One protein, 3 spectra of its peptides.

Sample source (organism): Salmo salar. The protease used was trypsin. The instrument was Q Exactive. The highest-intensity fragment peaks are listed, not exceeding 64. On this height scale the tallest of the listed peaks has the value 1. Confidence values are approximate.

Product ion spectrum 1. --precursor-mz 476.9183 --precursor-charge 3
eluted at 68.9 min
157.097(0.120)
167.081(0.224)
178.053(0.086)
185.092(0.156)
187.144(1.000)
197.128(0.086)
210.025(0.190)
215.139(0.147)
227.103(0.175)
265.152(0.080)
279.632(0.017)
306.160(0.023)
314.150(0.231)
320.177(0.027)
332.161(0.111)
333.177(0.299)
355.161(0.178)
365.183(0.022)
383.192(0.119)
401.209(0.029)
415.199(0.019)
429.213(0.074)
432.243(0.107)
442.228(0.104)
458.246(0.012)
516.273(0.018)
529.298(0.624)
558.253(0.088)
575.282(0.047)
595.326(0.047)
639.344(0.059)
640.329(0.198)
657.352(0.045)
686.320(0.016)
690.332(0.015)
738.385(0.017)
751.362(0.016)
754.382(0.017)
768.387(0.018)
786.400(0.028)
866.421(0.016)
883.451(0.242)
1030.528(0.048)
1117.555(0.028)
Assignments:
333.177 → y3 +GEK
432.243 → y4 +V
529.298 → y5 +P
265.152 → y5^2
657.352 → y6 +Q
786.400 → y7 +E
883.451 → y8 +P
442.228 → y8^2
1030.528 → y9 +F
1117.555 → y10 +S
215.139 → b2 +TL
639.344 → y6-H2O
640.329 → y6-NH3
320.177 → y6-H2O^2
768.387 → y7-H2O
866.421 → y8-NH3
197.128 → b2-H2O
754.382 → b7-H2O
187.144 → a2
157.097 → int. VG
167.081 → int. PS-H2O
185.092 → int. PS
227.103 → int. PE
314.150 → int. PSF-H2O
332.161 → int. PSF
355.161 → int. PEQ
383.192 → int. PVGE
429.213 → int. PSFP
558.253 → int. PSFPE
Likeliest peptide: TLPSFPEQPVGEK (0.99)

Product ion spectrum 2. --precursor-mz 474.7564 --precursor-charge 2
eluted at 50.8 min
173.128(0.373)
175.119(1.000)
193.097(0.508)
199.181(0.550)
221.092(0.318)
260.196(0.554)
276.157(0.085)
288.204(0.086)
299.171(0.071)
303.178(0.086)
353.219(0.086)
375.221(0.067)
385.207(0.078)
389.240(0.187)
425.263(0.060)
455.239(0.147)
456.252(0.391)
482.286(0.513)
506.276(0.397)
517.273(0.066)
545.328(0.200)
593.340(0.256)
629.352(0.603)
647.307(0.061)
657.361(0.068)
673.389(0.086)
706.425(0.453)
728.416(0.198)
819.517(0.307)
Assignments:
175.119 → y1 +R
425.263 → y3 +LH
482.286 → y4 +G
629.352 → y5 +F
728.416 → y6 +V
221.092 → b2 +GY
193.097 → a2
455.239 → int. FGLH
Likeliest peptide: GYVFGLHR (0.99)

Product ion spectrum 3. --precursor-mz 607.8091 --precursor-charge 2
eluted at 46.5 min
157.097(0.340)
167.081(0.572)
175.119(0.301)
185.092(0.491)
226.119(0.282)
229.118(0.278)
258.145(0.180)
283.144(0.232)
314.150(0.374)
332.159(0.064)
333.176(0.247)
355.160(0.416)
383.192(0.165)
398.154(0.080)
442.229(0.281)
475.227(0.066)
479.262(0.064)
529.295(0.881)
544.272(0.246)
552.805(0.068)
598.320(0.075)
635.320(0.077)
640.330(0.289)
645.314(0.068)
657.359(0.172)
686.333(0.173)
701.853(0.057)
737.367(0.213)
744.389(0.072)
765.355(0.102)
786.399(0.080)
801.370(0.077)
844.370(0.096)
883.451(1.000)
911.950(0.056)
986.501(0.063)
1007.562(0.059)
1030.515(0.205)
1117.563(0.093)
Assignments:
333.176 → y3 +GEK
529.295 → y5 +PV
657.359 → y6 +Q
786.399 → y7 +E
883.451 → y8 +P
442.229 → y8^2
1030.515 → y9 +F
1117.563 → y10 +S
185.092 → b2 +PS
332.159 → b3 +F
258.145 → y2-H2O
640.330 → y6-NH3
167.081 → b2-H2O
314.150 → b3-H2O
765.355 → b7-H2O
157.097 → a2
226.119 → int. QP
355.160 → int. PEQ
383.192 → int. PVGE
Likeliest peptide: PSFPEQPVGEK (0.99)

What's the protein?
Fetuin B (fetub, A0A1S3KK24).

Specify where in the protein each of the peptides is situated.
GYVFGLHR (52-59), TLPSFPEQPVGEK (447-459), PSFPEQPVGEK (449-459).

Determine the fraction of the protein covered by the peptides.
4%, that is 21 of 515 residues.